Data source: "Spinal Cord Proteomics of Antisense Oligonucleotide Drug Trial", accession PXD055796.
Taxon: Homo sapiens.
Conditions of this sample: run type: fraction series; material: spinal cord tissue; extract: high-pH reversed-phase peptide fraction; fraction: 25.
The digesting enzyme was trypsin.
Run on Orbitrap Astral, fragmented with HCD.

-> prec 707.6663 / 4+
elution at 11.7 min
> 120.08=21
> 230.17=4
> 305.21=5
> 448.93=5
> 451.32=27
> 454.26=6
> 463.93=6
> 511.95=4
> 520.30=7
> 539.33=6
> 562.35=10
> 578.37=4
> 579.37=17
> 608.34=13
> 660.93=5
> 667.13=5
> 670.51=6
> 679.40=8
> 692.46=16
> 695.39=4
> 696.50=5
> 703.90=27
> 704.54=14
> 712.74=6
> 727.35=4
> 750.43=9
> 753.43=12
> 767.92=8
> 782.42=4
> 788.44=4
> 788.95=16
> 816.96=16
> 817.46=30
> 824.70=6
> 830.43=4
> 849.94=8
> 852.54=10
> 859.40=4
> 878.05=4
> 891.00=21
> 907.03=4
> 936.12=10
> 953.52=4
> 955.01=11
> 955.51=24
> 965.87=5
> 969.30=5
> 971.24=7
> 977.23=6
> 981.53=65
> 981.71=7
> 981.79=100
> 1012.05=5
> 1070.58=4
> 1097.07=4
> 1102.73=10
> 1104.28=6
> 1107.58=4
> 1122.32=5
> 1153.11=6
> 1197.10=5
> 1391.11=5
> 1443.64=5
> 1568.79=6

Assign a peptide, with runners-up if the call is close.
(tmtpro)-K(tmtpro)DPQGNGTVAGFELLLQK(tmtpro)
Confidence in the match: firm

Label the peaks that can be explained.
  817.46 b11^2+
  451.32 y1
  703.90 b8^2+
  955.51 b13^2+
  891.00 b12^2+
  120.08 Imm-F
  579.37 y2
  692.46 y3
  788.95 b10^2+
  753.43 b9^2+
  852.54 b2
  562.35 y2-NH3
  539.33 b4^2+
  305.21 tag ion
  1012.05 b14^2+
  695.39 b8-NH3^2+

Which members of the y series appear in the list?
y1, y2 and y3.

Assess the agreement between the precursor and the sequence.
Expected m/z 707.6679; deviation -2.3 ppm.

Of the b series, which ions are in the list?
b2, b4, b8, b9, b10, b11, b12, b13 and b14.